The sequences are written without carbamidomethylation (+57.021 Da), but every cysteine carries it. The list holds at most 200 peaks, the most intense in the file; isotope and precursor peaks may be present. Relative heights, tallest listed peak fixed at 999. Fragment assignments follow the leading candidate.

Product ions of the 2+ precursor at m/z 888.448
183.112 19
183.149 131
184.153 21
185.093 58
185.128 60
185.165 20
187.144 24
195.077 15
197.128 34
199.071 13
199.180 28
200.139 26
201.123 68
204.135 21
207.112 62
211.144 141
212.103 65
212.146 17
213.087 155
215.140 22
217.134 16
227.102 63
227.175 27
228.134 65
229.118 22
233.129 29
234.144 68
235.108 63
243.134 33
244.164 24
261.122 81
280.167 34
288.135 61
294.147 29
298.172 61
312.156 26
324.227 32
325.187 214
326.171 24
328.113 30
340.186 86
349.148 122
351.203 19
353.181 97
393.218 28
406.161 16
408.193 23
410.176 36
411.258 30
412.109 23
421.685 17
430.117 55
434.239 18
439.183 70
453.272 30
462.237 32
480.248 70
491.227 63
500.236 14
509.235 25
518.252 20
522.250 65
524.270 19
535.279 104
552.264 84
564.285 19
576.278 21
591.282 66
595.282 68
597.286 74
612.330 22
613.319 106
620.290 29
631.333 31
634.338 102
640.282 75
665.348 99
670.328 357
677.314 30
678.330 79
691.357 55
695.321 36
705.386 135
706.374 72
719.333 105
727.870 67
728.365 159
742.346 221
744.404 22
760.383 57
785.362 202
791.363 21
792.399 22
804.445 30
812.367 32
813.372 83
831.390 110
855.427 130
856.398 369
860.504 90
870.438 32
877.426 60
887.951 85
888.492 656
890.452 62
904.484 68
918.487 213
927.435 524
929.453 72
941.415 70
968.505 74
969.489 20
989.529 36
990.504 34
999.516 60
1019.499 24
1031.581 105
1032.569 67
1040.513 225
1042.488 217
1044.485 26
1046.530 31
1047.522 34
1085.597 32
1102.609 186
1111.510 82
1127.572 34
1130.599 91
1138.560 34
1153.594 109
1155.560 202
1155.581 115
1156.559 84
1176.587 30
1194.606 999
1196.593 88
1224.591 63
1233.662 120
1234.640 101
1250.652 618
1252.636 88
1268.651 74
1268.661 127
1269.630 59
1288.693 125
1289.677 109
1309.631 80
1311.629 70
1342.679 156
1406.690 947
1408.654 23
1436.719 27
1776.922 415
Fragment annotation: y2 = 294.147; y3 = 393.218; y4 = 480.248; y5 = 595.282; y6 = 742.346; y7 = 855.427; y8 = 968.505; y10 = 1194.606; y11 = 1309.631; y12 = 1406.690; y13++ = 760.383; y4-H2O = 462.237; y10-H2O = 1176.587; y12-CH4SO = 1342.679; y12-NH3++ = 695.321; b4-NH3 = 353.181; b6-H2O = 564.285; b8-NH3 = 791.363; internal LPD = 326.171; internal PEL = 340.186; internal PDPE = 439.183; internal PELI = 453.272; internal PDPEL = 552.264; internal PDPELI = 665.348
Putative IDs:
- QGALPDPELIFDSVM[Oxidation]K	very strong, 99%
Formula: C79H126N18O26S
Calculated monoisotopic mass: 1774.8811 Da
Bond coverage: 11 of 15
Source protein: Linoleate diol synthase (SMACR_09193, A0A8S9A3N1)
Residues: 210-225
Organism: Sordaria macrospora
Measured neutral mass: 1774.881 Da

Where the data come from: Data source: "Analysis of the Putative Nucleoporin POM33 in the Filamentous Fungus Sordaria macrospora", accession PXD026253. The sample originates from Sordaria macrospora. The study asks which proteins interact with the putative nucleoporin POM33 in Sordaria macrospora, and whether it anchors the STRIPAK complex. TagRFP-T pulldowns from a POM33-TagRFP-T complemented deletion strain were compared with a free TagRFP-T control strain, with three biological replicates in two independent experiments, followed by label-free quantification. Recorded for this sample: material: mycelium; medium: biomalt maize medium (BMM), liquid; time: 3 days growth; extract: anti-TagRFP-T pulldown, in-gel tryptic digest. Protein cleavage by trypsin. These spectra were measured on Q Exactive HF. The peak lists were processed by MaxQuant, which moves fragments of known charge to their 1+ m/z.